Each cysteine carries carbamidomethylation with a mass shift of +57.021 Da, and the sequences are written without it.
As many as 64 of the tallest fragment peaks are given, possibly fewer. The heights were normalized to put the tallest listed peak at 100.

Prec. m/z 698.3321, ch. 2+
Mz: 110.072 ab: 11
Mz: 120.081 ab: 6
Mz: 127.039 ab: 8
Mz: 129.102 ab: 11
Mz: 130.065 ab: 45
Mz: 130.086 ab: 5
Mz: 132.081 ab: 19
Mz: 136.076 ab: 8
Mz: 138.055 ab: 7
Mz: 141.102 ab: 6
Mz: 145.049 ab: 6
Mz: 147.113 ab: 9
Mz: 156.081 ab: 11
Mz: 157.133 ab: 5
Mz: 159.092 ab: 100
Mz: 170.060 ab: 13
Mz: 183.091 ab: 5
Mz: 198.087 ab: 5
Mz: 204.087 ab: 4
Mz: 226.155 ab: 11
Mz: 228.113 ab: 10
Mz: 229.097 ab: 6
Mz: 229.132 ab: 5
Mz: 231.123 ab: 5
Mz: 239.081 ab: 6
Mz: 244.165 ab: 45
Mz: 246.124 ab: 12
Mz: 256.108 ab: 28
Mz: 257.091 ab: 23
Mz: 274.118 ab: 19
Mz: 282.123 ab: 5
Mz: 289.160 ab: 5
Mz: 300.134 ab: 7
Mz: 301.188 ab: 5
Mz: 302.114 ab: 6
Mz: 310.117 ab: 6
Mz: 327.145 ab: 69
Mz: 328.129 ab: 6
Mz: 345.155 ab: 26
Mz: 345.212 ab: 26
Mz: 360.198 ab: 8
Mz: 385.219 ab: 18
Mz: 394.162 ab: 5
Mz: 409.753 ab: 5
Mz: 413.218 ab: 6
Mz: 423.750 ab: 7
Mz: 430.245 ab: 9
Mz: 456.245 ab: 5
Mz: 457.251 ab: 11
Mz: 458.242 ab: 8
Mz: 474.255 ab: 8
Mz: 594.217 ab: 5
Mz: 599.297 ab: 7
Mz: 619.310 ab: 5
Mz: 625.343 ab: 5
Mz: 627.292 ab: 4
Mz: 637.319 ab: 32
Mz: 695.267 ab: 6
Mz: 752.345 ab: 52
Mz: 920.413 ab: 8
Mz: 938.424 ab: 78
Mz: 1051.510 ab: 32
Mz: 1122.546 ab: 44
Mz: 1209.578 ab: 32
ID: WSALWDYETPK (99%)
Modified residues: none
Calculated monoisotopic mass: 1394.6507 Da
Precursor error: -0.7 ppm
Bonds covered: 10 of 10
Protein: P2X purinoceptor 2 (P2RX2, Q9UBL9)
Location: 22-32
Order not shown by the fragments: none
Assignments: y1-H2O+ 129.102, y1-NH3+ 130.086, Y immonium 136.076, y1+ 147.113, W immonium 159.092, y2-H2O+ 226.155, y2+ 244.165, a2+ 246.124, b2-H2O+ 256.108, b2+ 274.118, int. WD 302.114, b3-H2O+ 327.145, b3+ 345.155, y3+ 345.212, int. YET 394.162, a4+ 430.245, y4-H2O+ 456.245, b4+ 458.242, y4+ 474.255, int. WDYE 594.217, y5-H2O+ 619.310, y5+ 637.319, y6+ 752.345, y7-H2O+ 920.413, y7+ 938.424, y8+ 1051.510, y9+ 1122.546, y10+ 1209.578

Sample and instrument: Material from Homo sapiens was analysed. Fragmentation was done with HCD.